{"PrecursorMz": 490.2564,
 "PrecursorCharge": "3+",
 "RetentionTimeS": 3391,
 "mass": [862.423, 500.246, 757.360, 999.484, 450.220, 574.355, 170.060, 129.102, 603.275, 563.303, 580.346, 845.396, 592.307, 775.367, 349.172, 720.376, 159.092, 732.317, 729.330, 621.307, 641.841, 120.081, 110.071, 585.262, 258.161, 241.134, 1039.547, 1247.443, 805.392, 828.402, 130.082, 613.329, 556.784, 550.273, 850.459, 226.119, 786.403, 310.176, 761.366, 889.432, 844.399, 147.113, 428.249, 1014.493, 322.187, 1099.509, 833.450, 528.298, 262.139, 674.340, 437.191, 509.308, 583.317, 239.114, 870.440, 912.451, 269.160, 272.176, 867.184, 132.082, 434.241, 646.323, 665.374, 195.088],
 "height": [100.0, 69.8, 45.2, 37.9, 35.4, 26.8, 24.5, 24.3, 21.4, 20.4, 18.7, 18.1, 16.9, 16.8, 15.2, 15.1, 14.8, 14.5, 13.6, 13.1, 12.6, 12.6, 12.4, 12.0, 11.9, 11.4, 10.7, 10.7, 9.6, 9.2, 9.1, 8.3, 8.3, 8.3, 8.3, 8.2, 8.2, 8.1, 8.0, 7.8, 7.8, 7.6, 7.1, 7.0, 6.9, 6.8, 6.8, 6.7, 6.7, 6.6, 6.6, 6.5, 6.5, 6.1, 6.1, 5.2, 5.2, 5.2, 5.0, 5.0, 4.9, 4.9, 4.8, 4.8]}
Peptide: WVALHGNQITSDK
Match confidence: secure
Modified residues: none
Calculated monoisotopic mass: 1467.7470 Da
Error: +0.2 ppm
Intensity explained: 50%
From protein: Fibromodulin (Fmod, P50608)
Taxon: Mus musculus
Observed mass: 1467.747 Da
What each peak is: H immonium (110.071), y1-H2O (129.102), y1 (147.113), W immonium (159.092), int HG (195.088), a2 (258.161), y2 (262.139), int ALH (322.187), y3 (349.172), int HGNQ (437.191), y4 (450.220), y9^2 (500.246), y10^2 (556.784), y5 (563.303), y11^2 (592.307), y12^2 (641.841), y6-NH3 (674.340), b7-NH3 (761.366), y8-NH3 (845.396), y8 (862.423), b8-NH3 (889.432), y9 (999.484)

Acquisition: The sample analysed here came from Mus musculus. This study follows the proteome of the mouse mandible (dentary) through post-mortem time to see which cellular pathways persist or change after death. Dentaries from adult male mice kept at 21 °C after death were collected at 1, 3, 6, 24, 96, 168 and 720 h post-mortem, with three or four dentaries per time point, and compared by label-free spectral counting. Dentaries cleaned, crushed, HCl-demineralised; pellet resuspended in ammonium bicarbonate/DTT/urea, trypsin digested; nano-LC C18 120 min gradient on Q Exactive, DDA top-10, label-free spectral counting. The peptides come from proteins digested with trypsin. The peptides were measured on Q Exactive.